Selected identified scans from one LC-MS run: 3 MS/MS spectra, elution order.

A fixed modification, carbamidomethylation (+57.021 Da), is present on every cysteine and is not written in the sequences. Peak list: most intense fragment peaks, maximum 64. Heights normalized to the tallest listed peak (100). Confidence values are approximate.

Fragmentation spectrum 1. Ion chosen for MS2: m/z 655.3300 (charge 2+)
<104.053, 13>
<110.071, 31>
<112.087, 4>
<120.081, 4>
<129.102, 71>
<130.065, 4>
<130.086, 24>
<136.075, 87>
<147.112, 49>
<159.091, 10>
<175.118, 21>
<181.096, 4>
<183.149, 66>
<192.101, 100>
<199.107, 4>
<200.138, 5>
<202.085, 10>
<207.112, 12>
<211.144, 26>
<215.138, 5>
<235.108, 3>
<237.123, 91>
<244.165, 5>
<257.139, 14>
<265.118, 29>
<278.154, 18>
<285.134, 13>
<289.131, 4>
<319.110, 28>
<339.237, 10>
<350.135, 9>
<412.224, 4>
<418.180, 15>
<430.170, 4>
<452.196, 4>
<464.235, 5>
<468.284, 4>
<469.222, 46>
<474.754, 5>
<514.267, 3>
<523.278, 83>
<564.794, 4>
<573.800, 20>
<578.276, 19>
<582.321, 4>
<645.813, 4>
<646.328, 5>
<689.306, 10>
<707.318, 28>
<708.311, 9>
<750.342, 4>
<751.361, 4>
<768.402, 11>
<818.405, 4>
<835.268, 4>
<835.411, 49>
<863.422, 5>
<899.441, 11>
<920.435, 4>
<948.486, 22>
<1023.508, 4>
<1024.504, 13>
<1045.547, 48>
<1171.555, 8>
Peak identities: 147.112 = y1, 278.154 = y2, 464.235 = y3, 578.276 = y4, 707.318 = y5, 835.411 = y6, 948.486 = y7, 474.754 = y7^2, 1045.547 = y8, 523.278 = y8^2, 573.800 = y9^2, 265.118 = b2, 129.102 = y1-18, 130.086 = y1-17, 689.306 = y5-18, 514.267 = y8-18^2, 564.794 = y9-18^2, 237.123 = a2, 646.328 = precursor-18^2, 181.096 = internal TP-18, 183.149 = internal PL-28, 199.107 = internal TP, 211.144 = internal PL, 339.237 = internal PLK, 430.170 = internal ENW, 468.284 = internal PLKE, 582.321 = internal PLKEN, 768.402 = internal PLKENW, 104.053 = immonium M, 136.075 = immonium Y, 159.091 = immonium W
Likeliest peptide: YTPLKENWMK
Match probability: 0.90
Other candidates: none
Modifications: none; Formula: C61H92N14O16S; Cleavages seen: 9 of 9; Measured neutral mass: 1308.645 Da

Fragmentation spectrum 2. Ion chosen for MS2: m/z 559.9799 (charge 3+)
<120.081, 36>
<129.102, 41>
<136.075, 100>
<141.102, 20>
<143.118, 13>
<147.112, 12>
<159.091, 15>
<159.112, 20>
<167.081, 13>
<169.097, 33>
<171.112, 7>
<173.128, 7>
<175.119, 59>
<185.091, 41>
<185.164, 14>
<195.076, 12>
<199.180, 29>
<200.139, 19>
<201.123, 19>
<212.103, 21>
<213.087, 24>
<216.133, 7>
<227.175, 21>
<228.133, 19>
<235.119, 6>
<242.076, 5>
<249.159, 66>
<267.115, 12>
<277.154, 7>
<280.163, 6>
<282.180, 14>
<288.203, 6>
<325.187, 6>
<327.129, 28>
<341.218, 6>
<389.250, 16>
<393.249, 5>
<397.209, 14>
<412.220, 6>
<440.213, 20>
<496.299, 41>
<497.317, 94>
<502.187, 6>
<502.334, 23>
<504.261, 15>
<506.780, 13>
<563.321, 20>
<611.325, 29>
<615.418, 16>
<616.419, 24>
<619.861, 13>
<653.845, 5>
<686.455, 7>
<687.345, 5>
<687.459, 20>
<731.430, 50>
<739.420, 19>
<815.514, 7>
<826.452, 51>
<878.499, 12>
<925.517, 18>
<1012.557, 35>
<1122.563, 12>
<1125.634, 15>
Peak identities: 175.119 = y1, 288.203 = y2, 496.299 = y4, 611.325 = y5, 739.420 = y6, 826.452 = y7, 925.517 = y8, 1012.557 = y9, 506.780 = y9^2, 1125.634 = y10, 563.321 = y10^2, 619.861 = y11^2, 213.087 = b2, 327.129 = b3, 440.213 = b4, 195.076 = b2-18, 185.091 = a2, 412.220 = a4, 325.187 = internal PNL, 341.218 = internal NLL
Likeliest peptide: DPNLLLSVSKDHALR
Match probability: 0.99
Other candidates: none
Modifications: none; Formula: C73H124N22O23; Cleavages seen: 12 of 14; Measured neutral mass: 1676.918 Da

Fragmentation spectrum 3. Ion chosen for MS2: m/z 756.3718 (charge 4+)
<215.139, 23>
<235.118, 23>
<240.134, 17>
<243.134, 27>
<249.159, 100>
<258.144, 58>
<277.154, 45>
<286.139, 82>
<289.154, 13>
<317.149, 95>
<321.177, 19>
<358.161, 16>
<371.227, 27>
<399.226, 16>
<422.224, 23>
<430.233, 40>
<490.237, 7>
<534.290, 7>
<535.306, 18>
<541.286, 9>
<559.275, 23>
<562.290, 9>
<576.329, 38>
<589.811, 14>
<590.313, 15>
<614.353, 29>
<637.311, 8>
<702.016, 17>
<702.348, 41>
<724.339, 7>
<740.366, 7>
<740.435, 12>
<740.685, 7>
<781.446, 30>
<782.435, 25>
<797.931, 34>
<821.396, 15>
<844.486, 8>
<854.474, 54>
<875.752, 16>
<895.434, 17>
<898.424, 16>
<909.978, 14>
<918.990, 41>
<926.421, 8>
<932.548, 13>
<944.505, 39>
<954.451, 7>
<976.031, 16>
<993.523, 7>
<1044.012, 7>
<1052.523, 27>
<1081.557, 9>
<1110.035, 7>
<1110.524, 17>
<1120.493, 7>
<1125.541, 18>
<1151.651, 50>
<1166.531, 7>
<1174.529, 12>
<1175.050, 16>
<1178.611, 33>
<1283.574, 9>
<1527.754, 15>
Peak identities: 321.177 = y3, 422.224 = y4, 535.306 = y5, 781.446 = y7, 944.505 = y8, 1081.557 = y9, 541.286 = y9^2, 1178.611 = y10, 589.811 = y10^2, 1527.754 = y12, 954.451 = y15^2, 1052.523 = y17^2, 702.016 = y17^3, 1110.035 = y18^2, 740.366 = y18^3, 286.139 = b3, 399.226 = b4, 562.290 = b5, 1044.012 = y17-17^2, 258.144 = a3, 371.227 = a4, 534.290 = a5, 358.161 = internal LED, 590.313 = y10^2 isotope, 702.348 = y17^3 isotope
Likeliest peptide: N[Deamidated]GILYLEDPVNHEWYPHYFVLTSSK
Match probability: 0.99
Other candidates: none
Modifications: deamidation on N1; Formula: C143H200N32O41; Cleavages seen: 14 of 24; Measured neutral mass: 3021.458 Da

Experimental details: The sample originates from Homo sapiens. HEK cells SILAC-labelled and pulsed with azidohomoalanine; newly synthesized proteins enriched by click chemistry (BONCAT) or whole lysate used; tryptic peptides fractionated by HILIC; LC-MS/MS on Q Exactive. Recorded for this sample: material: cultured cells; fraction: HILIC fraction 10. enzyme=trypsin. The experiment used HCD for fragmentation.